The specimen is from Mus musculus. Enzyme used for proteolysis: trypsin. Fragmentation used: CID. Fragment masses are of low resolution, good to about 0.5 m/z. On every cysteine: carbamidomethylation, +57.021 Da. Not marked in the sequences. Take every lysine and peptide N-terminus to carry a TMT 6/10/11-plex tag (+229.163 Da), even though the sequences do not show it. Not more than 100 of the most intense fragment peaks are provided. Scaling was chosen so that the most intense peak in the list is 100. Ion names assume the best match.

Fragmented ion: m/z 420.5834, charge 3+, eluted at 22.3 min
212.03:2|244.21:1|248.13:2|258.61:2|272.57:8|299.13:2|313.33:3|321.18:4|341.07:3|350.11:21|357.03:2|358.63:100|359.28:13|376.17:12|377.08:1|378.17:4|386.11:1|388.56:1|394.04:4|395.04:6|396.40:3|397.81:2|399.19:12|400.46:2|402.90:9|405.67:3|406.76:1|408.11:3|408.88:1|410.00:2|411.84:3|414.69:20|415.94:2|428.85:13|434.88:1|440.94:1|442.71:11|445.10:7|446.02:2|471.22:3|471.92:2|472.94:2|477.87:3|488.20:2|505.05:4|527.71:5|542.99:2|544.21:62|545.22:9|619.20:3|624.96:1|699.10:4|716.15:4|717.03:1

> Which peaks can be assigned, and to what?
376.17,y1 +K
619.20,y3 +NE
358.63,y4 2+ +P
408.11,y5 2+ +V
445.10,b2 +SQ
544.21,b3 +V
321.18,b4 2+ +P
378.17,b5 2+ +N
442.71,b6 2+ +E
399.19,y5-H2O 2+
350.11,y4-NH3 2+ or y4-H2O 2+
414.69,p-H2O 3+
377.08,y1 iso1
446.02,b2 iso1
545.22,b3 iso1

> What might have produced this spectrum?
SQVPNEK
Assignment confidence: 0.99

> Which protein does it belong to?
ADP-ribose pyrophosphatase, mitochondrial (Nudt9, Q8BVU5), residues 78 to 84.